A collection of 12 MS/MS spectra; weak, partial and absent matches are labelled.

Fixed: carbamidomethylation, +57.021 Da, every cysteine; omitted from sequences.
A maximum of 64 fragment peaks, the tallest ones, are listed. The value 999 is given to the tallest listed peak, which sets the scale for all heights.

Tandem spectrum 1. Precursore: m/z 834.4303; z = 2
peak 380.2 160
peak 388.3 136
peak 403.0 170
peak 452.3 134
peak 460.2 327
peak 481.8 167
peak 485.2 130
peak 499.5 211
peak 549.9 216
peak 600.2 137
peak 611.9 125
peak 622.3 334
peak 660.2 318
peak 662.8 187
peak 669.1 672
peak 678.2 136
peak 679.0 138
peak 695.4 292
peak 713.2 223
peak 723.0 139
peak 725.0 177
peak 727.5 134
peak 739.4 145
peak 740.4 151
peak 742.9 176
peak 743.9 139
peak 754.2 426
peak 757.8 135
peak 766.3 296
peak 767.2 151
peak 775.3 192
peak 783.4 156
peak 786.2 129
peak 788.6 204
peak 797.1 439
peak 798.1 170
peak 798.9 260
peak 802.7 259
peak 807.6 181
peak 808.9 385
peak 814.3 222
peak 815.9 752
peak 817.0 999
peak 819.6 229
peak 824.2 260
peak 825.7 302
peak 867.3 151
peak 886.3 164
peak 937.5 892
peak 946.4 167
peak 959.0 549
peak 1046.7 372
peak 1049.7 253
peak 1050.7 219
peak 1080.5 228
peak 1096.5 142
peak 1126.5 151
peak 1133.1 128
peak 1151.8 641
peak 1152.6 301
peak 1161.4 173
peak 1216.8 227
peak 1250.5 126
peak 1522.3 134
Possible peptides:
  STNTLTIIDSGIGM[Oxidation]TK - fairly high, 90%
Molecular formula: C69H122N18O27S | Theoretical neutral mass: 1666.8448 Da | Explained intensity: 23% | Residues whose order the peaks leave open: S1-T2, N3-L5, T6-I7, D9-S10, G11-I12, G13-K16
Matched peaks: 937.5 = y9 | 1151.8 = y11 | 1046.7 = b10 | 622.3 = y6 | 825.7 = precursor-H2O²⁺ | 1152.6 = y11+i | 824.2 = y8 | 1216.8 = b12 | 740.4 = y14²⁺ | 600.2 = b6-H2O | 452.3 = y4

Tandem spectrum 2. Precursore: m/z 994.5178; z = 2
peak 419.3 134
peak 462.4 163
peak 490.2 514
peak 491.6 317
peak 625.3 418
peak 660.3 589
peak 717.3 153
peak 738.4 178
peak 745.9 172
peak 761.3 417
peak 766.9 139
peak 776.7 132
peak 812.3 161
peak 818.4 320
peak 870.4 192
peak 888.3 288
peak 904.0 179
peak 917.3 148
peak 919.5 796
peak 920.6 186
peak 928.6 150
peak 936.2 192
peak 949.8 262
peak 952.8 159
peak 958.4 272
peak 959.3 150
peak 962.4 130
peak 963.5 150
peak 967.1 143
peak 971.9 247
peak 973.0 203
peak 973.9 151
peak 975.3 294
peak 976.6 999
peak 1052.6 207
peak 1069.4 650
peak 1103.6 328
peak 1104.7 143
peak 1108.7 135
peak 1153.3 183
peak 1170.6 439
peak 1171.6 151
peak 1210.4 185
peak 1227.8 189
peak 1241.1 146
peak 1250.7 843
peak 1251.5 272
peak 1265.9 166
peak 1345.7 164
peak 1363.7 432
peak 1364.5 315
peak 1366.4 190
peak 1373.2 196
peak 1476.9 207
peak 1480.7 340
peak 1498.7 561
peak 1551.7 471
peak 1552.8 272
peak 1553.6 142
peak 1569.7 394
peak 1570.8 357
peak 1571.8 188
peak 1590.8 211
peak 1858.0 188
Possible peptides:
  DPNANIIM[Oxidation]LATGTGIAPFR - high, 99%
Molecular formula: C87H142N24O27S | Theoretical neutral mass: 1987.0197 Da | Explained intensity: 57% | Protein: Ferredoxin--NADP reductase, chloroplastic (KP509_04G111900, A0A8T2V472) | Residues whose order the peaks leave open: D1-P2, N3-A4, N5-I6, L9-A10, G14-I15, P17-R19
Matched peaks: 1250.7 = y12 | 919.5 = y9 | 1069.4 = b10 | 660.3 = y6 | 1498.7 = b15 | 490.2 = y4 | 1551.7 = b16-H2O | 1170.6 = b11 | 1363.7 = y13 | 625.3 = b6 | 761.3 = y7 | 1569.7 = b16 | 1570.8 = b16+i | 1480.7 = b15-H2O | 1103.6 = y11 | 818.4 = y8 | 1364.5 = y13+i | 888.3 = y17²⁺ | 1251.5 = y12+i | 1590.8 = y15 | 920.6 = y9+i | 1210.4 = b12-NH3 | 738.4 = b7 | 1345.7 = y13-H2O | 1171.6 = b11+i | 1104.7 = y11+i | 419.3 = y3

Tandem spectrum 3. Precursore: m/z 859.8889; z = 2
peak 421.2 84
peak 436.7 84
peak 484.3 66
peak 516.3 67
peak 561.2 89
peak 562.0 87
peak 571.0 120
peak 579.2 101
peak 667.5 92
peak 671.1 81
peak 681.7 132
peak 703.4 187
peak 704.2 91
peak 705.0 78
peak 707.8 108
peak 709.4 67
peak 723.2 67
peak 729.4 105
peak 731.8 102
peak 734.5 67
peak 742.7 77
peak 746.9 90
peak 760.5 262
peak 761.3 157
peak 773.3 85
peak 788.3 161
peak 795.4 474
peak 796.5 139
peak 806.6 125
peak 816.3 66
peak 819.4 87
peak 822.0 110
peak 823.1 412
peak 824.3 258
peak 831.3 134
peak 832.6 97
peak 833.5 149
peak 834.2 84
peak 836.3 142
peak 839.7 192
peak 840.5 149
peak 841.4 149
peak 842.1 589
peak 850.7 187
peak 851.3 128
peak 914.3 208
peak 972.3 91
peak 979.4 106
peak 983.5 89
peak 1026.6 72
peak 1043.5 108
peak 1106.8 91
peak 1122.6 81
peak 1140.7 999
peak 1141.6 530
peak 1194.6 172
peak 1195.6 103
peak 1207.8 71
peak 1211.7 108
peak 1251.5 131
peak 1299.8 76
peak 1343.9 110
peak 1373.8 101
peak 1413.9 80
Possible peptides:
  AQGGPGGPGGFGGPMDFGR - fairly high, 90%
Molecular formula: C74H107N23O23S | Theoretical neutral mass: 1717.7631 Da | Explained intensity: 16% | Protein: AAA+ ATPase domain-containing protein (KP509_14G083900, A0A8T2T9V3) | Residues whose order the peaks leave open: A1-Q2, P5-G6, P8-G10, G12-R19
Matched peaks: 760.5 = y17²⁺ | 850.7 = precursor-H2O²⁺ | 703.4 = y15²⁺ | 1194.6 = y12 | 836.3 = y8 | 1251.5 = y13 | 979.4 = b13-H2O | 1195.6 = y12+i | 731.8 = y16²⁺ | 983.5 = y9 | 819.4 = y8-NH3

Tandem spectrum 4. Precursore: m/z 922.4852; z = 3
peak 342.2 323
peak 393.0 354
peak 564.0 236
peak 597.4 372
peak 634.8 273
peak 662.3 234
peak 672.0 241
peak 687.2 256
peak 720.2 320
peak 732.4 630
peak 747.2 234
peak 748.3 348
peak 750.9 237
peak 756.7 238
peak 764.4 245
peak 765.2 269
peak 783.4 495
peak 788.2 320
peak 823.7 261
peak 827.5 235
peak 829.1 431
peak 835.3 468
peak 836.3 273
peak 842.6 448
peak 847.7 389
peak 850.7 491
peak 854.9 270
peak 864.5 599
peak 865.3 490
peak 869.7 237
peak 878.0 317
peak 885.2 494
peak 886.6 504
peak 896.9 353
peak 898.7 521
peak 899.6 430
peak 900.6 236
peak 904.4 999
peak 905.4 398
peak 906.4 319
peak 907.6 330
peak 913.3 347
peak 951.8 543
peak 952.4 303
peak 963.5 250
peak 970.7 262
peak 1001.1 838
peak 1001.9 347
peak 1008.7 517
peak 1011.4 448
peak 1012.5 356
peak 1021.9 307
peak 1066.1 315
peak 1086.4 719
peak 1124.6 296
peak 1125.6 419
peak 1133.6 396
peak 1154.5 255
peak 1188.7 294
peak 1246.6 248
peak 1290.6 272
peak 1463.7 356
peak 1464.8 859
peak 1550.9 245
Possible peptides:
  ISQEHGLVPIVEPEILLDGEHGIDR - fairly high, 90%
Molecular formula: C122H197N33O40 | Theoretical neutral mass: 2764.4396 Da | Explained intensity: 28% | Protein: Fructose-bisphosphate aldolase (KP509_28G025400, A0A8T2RD15) | Residues whose order the peaks leave open: I1-E4, G6-L7, P9-E12, P13-I15, L17-D18, G19-E20, H21-R25
Matched peaks: 1001.1 = y18²⁺ | 1086.4 = y20²⁺ | 732.4 = y13²⁺ | 864.5 = b8 | 951.8 = y17²⁺ | 783.4 = y7 | 1011.4 = y9 | 597.4 = y5 | 1012.5 = y9+i | 1463.7 = y13 | 878.0 = b16²⁺ | 1124.6 = y10 | 634.8 = y17³⁺ | 765.2 = b14²⁺ or b7 | 1154.5 = y21²⁺

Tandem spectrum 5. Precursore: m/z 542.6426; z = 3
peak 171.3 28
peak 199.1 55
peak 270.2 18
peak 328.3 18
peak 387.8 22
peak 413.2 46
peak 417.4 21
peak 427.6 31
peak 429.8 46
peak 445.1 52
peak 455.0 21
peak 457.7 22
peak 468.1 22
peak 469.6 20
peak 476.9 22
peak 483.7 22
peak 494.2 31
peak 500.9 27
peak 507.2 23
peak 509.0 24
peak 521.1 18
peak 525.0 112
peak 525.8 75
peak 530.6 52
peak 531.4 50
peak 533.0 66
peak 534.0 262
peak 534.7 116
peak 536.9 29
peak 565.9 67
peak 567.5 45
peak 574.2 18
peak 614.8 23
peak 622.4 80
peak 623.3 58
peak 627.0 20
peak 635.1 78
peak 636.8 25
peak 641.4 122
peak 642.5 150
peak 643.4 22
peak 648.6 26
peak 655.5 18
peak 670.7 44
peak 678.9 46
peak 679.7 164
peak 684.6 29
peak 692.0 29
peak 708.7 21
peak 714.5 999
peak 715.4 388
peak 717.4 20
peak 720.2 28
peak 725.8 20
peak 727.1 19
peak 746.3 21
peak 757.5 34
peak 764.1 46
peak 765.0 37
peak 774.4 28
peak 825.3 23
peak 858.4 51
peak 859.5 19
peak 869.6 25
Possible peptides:
  VVAIIAEGVPEGDTKK - fairly high, 90%
Molecular formula: C72H124N18O24 | Theoretical neutral mass: 1624.9036 Da | Explained intensity: 32% | Protein: ATP citrate synthase (KP509_03G038000, A0A8T2VAN5) | Residues whose order the peaks leave open: E7-V9, P10-K16
Matched peaks: 714.5 = y14²⁺ | 622.4 = y12²⁺ | 565.9 = y11²⁺ | 199.1 = b2 | 678.9 = y13²⁺ | 567.5 = b6 | 774.4 = y7 | 270.2 = b3

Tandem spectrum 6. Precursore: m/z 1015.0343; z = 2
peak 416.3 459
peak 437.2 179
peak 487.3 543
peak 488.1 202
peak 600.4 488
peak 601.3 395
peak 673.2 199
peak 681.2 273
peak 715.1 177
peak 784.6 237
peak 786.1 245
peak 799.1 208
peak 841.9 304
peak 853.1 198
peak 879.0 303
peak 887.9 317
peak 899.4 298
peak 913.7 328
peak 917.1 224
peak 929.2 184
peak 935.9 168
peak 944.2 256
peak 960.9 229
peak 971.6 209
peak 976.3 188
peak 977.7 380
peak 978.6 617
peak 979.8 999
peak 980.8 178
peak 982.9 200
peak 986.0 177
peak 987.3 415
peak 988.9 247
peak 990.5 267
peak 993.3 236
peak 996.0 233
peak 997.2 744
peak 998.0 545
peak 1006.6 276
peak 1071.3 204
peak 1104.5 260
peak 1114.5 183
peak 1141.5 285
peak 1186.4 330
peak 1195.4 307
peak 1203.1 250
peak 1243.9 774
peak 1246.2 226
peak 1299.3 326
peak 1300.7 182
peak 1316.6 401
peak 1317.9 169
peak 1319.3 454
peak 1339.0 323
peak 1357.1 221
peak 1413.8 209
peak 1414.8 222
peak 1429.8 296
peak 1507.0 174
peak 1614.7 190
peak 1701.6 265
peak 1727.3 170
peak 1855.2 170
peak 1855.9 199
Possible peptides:
  TLAENSGLDTQDAIIALQR - high, 99%
Molecular formula: C85H145N25O32 | Theoretical neutral mass: 2028.0487 Da | Explained intensity: 21% | Protein: Uncharacterized protein (KP509_16G067100, A0A8T2T2W1) | Residues whose order the peaks leave open: T1-E4, N5-S6, G7-L8, D9-D12, L17-R19
Matched peaks: 1243.9 = y11 | 487.3 = y4 | 600.4 = y5 | 416.3 = y3 | 1316.6 = b13 | 1429.8 = b14 | 784.6 = y7 | 1414.8 = y13+i | 1413.8 = y13 | 799.1 = y15-H2O²⁺ | 1614.7 = y15

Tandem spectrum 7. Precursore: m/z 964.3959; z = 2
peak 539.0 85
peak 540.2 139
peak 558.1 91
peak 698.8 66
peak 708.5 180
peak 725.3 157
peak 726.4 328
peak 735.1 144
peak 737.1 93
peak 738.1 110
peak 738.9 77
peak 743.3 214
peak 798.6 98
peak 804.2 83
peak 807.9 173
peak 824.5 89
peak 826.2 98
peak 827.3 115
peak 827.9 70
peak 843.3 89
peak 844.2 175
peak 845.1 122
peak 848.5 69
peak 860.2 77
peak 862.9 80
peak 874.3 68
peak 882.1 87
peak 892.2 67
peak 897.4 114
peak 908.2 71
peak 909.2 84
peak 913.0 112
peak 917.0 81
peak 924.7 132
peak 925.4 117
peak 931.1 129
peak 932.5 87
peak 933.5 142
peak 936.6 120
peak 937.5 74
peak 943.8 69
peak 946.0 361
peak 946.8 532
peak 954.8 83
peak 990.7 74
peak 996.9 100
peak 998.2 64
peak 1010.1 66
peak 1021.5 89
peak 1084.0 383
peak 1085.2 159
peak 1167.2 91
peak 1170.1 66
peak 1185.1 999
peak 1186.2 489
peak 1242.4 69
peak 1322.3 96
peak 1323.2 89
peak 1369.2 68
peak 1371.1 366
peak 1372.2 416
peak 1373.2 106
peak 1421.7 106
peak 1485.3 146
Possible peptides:
  DNLTLWTSDM[Oxidation]QEQSDE - fairly high, 90%
Molecular formula: C78H118N20O35S | Theoretical neutral mass: 1926.7789 Da | Explained intensity: 39% | Protein: 14-3-3 domain-containing protein (KP509_37G003300, A0A8T2Q4X2) | Residues whose order the peaks leave open: D1-L5, Q11-E16
Matched peaks: 1185.1 = y10 | 1186.2 = y10+i | 1084.0 = y9 | 1371.1 = y11 | 743.3 = b6 | 844.2 = b7 | 1085.2 = y9+i | 735.1 = y6 | 931.1 = b8 | 845.1 = b7+i | 827.3 = b7-NH3 | 913.0 = b8-H2O | 996.9 = y8 | 826.2 = b7-H2O | 882.1 = y7 | 539.0 = b5-H2O

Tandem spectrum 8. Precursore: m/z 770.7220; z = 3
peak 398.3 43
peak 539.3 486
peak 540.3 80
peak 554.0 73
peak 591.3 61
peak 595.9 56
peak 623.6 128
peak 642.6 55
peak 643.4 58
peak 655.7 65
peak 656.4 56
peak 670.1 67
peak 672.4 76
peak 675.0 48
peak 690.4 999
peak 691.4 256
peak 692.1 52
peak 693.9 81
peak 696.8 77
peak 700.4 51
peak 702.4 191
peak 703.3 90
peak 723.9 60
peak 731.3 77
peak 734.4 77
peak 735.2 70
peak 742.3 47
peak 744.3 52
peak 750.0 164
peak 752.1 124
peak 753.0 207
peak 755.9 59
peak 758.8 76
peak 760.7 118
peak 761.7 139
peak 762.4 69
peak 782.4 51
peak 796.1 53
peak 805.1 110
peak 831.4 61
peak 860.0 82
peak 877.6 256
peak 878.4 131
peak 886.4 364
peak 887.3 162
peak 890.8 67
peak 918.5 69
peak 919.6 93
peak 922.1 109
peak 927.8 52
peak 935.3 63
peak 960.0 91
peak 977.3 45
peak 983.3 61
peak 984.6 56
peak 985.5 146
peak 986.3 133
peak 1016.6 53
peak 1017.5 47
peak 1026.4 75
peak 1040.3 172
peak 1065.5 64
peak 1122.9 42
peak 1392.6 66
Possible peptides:
  MIPTKPM[Oxidation]TVETFSEYPPLGR - low, 50%
  M[Oxidation]IPTKPMTVETFSEYPPLGR - low, 40%
Too few site-determining ions to place the modification firmly.
Matched peaks for the first candidate: 539.3 = y5 | 886.4 = b15²⁺ | 877.6 = b15-H2O²⁺ | 702.4 = y6 | 1040.3 = b18²⁺ | 623.6 = b11²⁺ or y16³⁺ | 805.1 = b14²⁺ | 703.3 = y6+i | 540.3 = y5+i | 696.8 = b12²⁺ | 918.5 = y8 | 1392.6 = b12 | 1065.5 = y9 | 831.4 = y7

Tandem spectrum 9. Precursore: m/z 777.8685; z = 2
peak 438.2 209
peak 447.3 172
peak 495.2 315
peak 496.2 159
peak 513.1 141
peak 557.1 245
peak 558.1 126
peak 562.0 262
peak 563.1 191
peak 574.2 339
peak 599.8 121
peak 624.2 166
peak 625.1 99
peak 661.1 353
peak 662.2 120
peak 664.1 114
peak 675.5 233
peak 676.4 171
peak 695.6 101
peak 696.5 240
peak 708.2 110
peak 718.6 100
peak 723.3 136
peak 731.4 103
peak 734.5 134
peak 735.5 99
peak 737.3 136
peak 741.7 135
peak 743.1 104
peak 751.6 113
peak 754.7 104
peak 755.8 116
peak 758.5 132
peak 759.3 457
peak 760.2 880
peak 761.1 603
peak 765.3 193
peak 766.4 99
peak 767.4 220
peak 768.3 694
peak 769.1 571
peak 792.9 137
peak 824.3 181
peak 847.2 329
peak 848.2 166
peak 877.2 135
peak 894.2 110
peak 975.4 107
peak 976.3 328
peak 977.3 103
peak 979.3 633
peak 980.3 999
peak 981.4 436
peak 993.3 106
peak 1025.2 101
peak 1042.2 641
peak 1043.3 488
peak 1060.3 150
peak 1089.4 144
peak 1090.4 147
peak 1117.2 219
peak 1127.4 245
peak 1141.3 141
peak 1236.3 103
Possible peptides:
  GFNFNQSVVDSQGR - high, 99%
Molecular formula: C66H99N21O23 | Theoretical neutral mass: 1553.7223 Da | Explained intensity: 20% | Residues whose order the peaks leave open: G1-N3, N5-Q6, D10-R14
Matched peaks: 760.2 = y7 | 661.1 = y6 | 847.2 = y8 | 562.0 = y5 or b5-H2O | 848.2 = y8+i | 1090.4 = b10-H2O | 1089.4 = y10 | 877.2 = b8-NH3 | 662.2 = y6+i | 894.2 = b8 | 708.2 = b6 | 975.4 = y9 or b9-H2O | 993.3 = b9 | 1236.3 = y11

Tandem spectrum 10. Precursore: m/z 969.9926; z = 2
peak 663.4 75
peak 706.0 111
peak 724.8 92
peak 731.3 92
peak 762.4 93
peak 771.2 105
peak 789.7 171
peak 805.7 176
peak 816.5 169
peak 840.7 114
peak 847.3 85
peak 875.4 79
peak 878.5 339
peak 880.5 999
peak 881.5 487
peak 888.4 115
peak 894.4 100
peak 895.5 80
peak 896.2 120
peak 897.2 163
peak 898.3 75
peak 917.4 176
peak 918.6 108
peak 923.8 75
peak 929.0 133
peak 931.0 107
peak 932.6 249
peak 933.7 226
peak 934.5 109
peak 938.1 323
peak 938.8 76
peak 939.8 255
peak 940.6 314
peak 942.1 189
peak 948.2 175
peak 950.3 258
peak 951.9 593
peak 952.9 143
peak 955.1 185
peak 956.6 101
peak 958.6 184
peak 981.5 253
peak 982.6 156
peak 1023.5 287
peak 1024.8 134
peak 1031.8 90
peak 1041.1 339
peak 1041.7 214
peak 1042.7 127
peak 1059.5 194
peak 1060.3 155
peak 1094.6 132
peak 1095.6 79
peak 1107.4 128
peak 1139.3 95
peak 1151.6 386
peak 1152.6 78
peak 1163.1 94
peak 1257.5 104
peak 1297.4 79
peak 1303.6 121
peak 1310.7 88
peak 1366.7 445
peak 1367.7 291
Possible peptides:
  ALGM[Oxidation]LAGGTGLTPM[Oxidation]FQVSR - fairly high, 90%
Molecular formula: C83H139N23O26S2 | Theoretical neutral mass: 1937.9703 Da | Explained intensity: 35% | Protein: cytochrome-b5 reductase (KP509_23G019400, A0A8T2RZL8) | Residues whose order the peaks leave open: A1-A6, G7-T9, P13-M14, F15-R19
Matched peaks: 880.5 = y7 | 881.5 = y7+i | 1366.7 = y13 | 1151.6 = y10 | 940.6 = b11-H2O | 1367.7 = y13+i | 981.5 = y8 | 1059.5 = b12 | 958.6 = b11 | 982.6 = y8+i | 1094.6 = y9 | 1303.6 = b14 | 1095.6 = y9+i | 1152.6 = y10+i

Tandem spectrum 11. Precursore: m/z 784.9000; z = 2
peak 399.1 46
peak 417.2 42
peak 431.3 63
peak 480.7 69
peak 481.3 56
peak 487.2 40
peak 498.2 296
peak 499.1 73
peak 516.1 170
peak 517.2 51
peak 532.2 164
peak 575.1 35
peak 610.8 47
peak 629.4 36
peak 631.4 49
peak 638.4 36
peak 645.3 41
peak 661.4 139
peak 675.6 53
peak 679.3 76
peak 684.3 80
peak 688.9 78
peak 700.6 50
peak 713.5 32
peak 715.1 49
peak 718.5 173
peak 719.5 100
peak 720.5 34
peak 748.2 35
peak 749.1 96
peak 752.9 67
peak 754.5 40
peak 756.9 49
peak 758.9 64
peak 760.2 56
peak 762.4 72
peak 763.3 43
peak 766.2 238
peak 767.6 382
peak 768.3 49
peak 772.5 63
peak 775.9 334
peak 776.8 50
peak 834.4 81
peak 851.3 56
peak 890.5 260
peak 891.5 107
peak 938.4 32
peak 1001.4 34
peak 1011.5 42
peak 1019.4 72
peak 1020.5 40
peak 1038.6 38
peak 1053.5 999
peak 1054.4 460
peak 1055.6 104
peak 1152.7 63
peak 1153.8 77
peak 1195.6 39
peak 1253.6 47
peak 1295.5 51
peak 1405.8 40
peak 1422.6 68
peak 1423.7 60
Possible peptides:
  SNNTVYTASVTGQVK - high, 99%
Molecular formula: C66H109N19O25 | Theoretical neutral mass: 1567.7842 Da | Explained intensity: 63% | Residues whose order the peaks leave open: S1-N2, T7-A8, Q13-V14
Matched peaks: 1053.5 = y10 | 1054.4 = y10+i | 775.9 = precursor-H2O²⁺ | 498.2 = b5-H2O | 890.5 = y9 | 718.5 = y7 | 516.1 = b5 | 532.2 = y5 | 661.4 = b6-H2O | 891.5 = y9+i | 719.5 = y7+i | 834.4 = b8-NH3 | 684.3 = y13²⁺ | 679.3 = b6 | 1019.4 = b10-H2O | 1422.6 = b14 | 1152.7 = y11 | 431.3 = y4 | 1423.7 = b14+i | 851.3 = b8 | 517.2 = b5+i | 631.4 = y6 | 1253.6 = y12 | 399.1 = b4-H2O | 417.2 = b4 | 1195.6 = b12 | 938.4 = b9

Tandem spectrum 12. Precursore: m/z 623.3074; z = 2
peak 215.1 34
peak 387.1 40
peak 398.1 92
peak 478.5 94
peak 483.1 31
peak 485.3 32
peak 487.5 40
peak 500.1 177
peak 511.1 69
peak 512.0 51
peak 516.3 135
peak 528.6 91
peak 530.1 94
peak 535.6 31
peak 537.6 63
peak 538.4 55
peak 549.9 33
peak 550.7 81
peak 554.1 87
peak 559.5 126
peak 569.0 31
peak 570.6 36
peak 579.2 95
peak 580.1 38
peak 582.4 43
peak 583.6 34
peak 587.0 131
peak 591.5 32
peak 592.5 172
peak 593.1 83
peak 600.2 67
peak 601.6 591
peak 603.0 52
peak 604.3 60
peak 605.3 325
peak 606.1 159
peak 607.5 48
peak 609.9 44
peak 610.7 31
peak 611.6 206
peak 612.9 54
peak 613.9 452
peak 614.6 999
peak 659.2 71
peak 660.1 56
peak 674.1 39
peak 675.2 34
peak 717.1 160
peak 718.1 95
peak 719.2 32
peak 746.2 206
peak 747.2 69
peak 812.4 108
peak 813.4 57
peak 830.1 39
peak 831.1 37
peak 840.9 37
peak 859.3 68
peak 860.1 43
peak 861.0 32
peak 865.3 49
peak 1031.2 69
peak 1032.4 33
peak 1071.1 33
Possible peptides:
  DVGDLSGGELQR - high, 99%
Molecular formula: C50H84N16O21 | Theoretical neutral mass: 1244.5997 Da | Explained intensity: 34% | Protein: ABC transporter domain-containing protein (KP509_05G080200, A0A8T2UVI5) | Residues whose order the peaks leave open: D1-V2, G3-D4, G7-E9, L10-R12
Matched peaks: 614.6 = precursor-H2O²⁺ | 746.2 = y7 | 500.1 = b5 | 516.3 = y10²⁺ | 587.0 = b6 | 398.1 = y3-H2O | 659.2 = y6 | 747.2 = y7+i | 1031.2 = y10 | 859.3 = y8 | 860.1 = y8+i | 387.1 = b4 | 830.1 = b9 | 215.1 = b2 | 1032.4 = y10+i | 569.0 = b6-H2O

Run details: The sample is from Ceratopteris richardii. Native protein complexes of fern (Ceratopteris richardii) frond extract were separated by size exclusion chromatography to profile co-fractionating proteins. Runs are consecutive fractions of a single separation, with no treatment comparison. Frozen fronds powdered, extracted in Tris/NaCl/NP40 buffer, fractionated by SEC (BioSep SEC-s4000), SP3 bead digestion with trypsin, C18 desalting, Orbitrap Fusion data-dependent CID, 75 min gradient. Proteolysis was carried out with trypsin. Instrument: Orbitrap Fusion. MS2 resolution: low (0.5 m/z tolerance).